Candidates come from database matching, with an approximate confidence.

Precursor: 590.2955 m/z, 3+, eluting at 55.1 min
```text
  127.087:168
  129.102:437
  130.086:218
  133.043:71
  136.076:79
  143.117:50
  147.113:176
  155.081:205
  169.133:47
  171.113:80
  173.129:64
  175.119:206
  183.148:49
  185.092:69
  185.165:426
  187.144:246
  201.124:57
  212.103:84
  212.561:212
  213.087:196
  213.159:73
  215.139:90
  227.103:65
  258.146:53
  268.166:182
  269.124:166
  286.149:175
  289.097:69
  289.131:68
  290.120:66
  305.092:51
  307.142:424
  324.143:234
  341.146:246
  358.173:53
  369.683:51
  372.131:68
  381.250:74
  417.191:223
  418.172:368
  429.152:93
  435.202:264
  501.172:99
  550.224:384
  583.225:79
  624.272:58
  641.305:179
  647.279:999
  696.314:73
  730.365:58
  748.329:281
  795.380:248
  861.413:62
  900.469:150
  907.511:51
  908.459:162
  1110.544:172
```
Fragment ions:
- 127.09: GP-28 internal
- 129.10: y1-18
- 130.09: y1-17
- 133.04: imm C(cam)
- 143.12: GL-28 internal
- 147.11: y1
- 155.08: GP internal
- 171.11: GL internal
- 185.09: PD-28 internal
- 185.17: a2
- 187.14: LT-28 internal
- 212.10: PN internal
- 213.09: PD internal
- 213.16: b2
- 215.14: LT internal
- 268.17: PGL internal
- 269.12: GPN internal
- 289.10: QC[Carbamidomethyl] internal
- 289.13: y2-18
- 290.12: y2-17
- 307.14: y2
- 324.14: y5^2
- 341.15: PDQ internal
- 372.13: PNC[Carbamidomethyl] internal
- 381.25: PGLL internal
- 417.19: y3-18
- 418.17: y3-17
- 429.15: GPNC[Carbamidomethyl] internal
- 435.20: y3
- 501.17: PDQC[Carbamidomethyl] internal
- 550.22: y4
- 624.27: b6-17
- 641.31: b6
- 647.28: y5
- 748.33: y6
- 795.38: b8
- 861.41: y7
- 908.46: b9
Candidate sequences:
* LVGPNC[Carbamidomethyl]PGLLTPDQC[Carbamidomethyl]K - tentative
* LVGPNC[Carbamidomethyl]PGILTPDQC[Carbamidomethyl]K - tentative
Observed mass: 1767.865 Da

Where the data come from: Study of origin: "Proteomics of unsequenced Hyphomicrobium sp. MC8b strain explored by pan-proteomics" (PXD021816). The material is from Hyphomicrobium sp. MC8b. Recorded for this sample: strain: MC8b; material: cells; medium: mineral minimal medium; time: exponential phase; genome: PRJEB40967. Proteins were digested with trypsin. MS used: Q Exactive HF.